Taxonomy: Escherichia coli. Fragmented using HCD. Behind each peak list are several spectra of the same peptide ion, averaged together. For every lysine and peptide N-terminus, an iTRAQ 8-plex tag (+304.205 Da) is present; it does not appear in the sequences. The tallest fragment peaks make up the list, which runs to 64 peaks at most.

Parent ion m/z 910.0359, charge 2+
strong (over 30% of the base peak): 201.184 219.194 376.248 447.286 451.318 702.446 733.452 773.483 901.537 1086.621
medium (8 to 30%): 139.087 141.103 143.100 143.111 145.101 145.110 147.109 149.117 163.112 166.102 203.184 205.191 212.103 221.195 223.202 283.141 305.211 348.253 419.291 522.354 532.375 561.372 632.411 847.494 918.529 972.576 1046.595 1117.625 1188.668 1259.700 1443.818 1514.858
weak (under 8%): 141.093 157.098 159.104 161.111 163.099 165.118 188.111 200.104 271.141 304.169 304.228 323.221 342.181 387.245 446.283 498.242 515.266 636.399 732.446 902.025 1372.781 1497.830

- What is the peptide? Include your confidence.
  AAIAAAQANPNAK [99%]

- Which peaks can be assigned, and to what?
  {"y1": 451.318, "y2": 522.354, "y3": 636.399, "y4": 733.452, "y5": 847.494, "y6": 918.529, "y7": 1046.595, "y8": 1117.625, "y9": 1188.668, "y10": 1259.700, "y11": 1372.781, "y12": 1443.818, "b1": 376.248, "b2": 447.286, "b5": 702.446, "b6": 773.483, "b7": 901.537, "b8": 972.576, "b9": 1086.621, "a1": 348.253, "a2": 419.291, "a3": 532.375, "int. AQ": 200.104, "int. NP": 212.103, "int. AAQ": 271.141, "int. ANP": 283.141, "int. AAAQ": 342.181, "intact tag": 305.211}

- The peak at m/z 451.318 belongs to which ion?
  m/z 451.318 is assigned as y1, that is, the last residue (K), charge 1+.

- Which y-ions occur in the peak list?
  y1, y2, y3, y4, y5, y6, y7, y8, y9, y10, y11 and y12.